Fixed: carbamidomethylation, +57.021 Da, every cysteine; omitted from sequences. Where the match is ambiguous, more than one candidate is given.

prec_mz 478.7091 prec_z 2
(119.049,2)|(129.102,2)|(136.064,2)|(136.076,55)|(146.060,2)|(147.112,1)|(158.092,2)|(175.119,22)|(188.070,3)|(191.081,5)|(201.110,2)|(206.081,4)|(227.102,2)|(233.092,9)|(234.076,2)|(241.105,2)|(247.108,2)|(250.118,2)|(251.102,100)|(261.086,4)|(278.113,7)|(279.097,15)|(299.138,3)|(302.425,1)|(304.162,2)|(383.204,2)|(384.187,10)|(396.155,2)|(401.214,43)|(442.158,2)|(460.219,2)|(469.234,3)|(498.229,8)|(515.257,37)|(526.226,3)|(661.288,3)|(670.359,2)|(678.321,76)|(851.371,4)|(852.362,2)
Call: DYYNPER (0.99)
Formula: C42H57N11O15
Mass error: +0.1 ppm
Explained intensity: 86%
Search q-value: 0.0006
Specificity: one end was not made by the enzyme
Order taken from the database: D1-Y2
Ion assignments: 136.076 immonium Y, 158.092 y1-NH3, 175.119 y1, 227.102 PE internal, 250.118 YN-CO internal, 251.102 a2, 261.086 b2-H2O, 278.113 YN internal, 279.097 b2, 304.162 y2, 383.204 y3-H2O, 384.187 y3-NH3, 401.214 y3, 442.158 b3, 498.229 y4-NH3, 515.257 y4, 661.288 y5-NH3, 678.321 y5

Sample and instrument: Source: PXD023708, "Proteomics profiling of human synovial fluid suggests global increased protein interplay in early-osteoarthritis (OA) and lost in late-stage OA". Sample origin: Homo sapiens. Sample conditions: material: synovial fluid; clinical group: knee osteoarthritis. The proteins were cleaved with trypsin. MS/MS on Q Exactive HF-X, fragmentation by HCD.